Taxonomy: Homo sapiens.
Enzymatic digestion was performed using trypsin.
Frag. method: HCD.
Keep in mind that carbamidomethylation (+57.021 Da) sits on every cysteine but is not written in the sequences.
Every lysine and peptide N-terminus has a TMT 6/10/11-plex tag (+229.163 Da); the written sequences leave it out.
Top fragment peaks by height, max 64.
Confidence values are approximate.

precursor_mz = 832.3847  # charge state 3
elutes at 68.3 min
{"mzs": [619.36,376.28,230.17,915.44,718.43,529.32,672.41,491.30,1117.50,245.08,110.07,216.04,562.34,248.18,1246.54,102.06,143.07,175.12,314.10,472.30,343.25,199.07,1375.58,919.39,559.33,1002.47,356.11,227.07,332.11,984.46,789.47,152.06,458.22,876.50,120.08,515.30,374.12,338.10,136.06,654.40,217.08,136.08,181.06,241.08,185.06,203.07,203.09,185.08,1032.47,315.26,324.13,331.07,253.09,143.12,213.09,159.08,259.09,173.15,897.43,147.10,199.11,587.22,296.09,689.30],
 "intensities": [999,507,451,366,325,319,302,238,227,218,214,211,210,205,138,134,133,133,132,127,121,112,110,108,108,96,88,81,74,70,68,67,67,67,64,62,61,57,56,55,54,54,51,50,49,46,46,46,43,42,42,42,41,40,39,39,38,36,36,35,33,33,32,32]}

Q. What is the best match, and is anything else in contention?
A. LESLY[Phospho]SDEEDESAVGADK (99%)

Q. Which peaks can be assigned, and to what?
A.
102.06 → immonium E
136.08 → immonium Y
159.08 → internal-SA
185.06 → internal-SD-H2O
199.07 → internal-ES-H2O
203.07 → internal-SD
216.04 → immonium Y(ph)
217.08 → internal-ES
227.07 → internal-DE-H2O
230.17 → tag ion
241.08 → internal-EE-H2O
245.08 → internal-DE
259.09 → internal-EE
314.10 → internal-SDE-H2O
315.26 → a1
331.07 → internal-Y[Phospho]S
332.11 → internal-SDE
343.25 → b1
356.11 → internal-DEE-H2O
374.12 → internal-DEE
376.28 → y1
472.30 → b2
491.30 → y2
559.33 → b3
562.34 → y3
619.36 → y4
654.40 → b4-H2O
672.41 → b4
718.43 → y5
789.47 → y6
876.50 → y7
897.43 → b5-H2O
915.44 → b5
984.46 → b6-H2O
1002.47 → b6
1117.50 → b7
1246.54 → b8
1375.58 → b9

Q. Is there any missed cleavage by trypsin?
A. Zero.

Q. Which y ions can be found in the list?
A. y1, y2, y3, y4, y5, y6 and y7.

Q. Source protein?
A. Solute carrier family 12 member 4 (SLC12A4, Q9UP95), residues 962 to 979.